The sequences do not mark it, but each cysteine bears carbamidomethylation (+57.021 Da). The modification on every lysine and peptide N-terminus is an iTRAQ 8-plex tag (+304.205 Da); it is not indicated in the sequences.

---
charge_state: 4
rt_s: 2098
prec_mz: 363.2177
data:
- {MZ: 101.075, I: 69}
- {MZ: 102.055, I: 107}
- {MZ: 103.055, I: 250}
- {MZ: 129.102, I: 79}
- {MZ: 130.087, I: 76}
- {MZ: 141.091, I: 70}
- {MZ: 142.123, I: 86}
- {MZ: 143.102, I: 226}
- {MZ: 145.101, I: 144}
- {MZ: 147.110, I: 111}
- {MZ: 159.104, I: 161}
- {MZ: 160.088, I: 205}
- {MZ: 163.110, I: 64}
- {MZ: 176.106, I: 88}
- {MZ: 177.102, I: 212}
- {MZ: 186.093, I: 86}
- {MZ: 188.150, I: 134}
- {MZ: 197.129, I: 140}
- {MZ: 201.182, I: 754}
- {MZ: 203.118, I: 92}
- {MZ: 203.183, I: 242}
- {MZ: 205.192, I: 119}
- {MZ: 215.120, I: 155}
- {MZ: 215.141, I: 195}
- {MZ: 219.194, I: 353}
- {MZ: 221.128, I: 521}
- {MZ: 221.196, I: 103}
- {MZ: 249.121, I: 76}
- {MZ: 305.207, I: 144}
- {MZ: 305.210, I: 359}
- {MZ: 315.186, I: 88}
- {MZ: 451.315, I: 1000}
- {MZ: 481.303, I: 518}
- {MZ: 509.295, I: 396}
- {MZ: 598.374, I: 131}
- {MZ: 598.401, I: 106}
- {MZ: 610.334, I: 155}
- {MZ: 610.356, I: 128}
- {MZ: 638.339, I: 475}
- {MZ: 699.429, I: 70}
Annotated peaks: 102.06 = imm(E), 451.32 = y1, 481.30 = a2, 509.30 = b2, 610.36 = a3, 638.34 = b3, 699.43 = y3
Rank 1: GFELTFK - strong, 95%
Modified residues: only the fixed ones
Mass error: -4.9 ppm
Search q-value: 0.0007
Protein: Dolichyl-diphosphooligosaccharide--protein glycosyltransferase 48 kDa subunit (Ddost, O54734)
Taxon: Mus musculus
Observed mass: 1448.842 Da
Residues the ladder does not order: G1-F2, T5-F6

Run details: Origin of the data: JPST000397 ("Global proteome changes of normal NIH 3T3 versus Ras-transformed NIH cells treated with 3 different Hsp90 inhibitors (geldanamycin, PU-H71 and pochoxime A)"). Organism: Mus musculus. Sample details: material: cultured fibroblast cells; time: 24 h treatment; medium: DMEM with 10% fetal bovine serum; mixed in run: normal NIH-3T3 and Ras-transformed NIH-3T3 cells treated with vehicle (DMSO), geldanamycin, PU-H71 or pochoxime A. Enzymatic digestion was performed using trypsin. The mass spectrometer was TripleTOF 5600.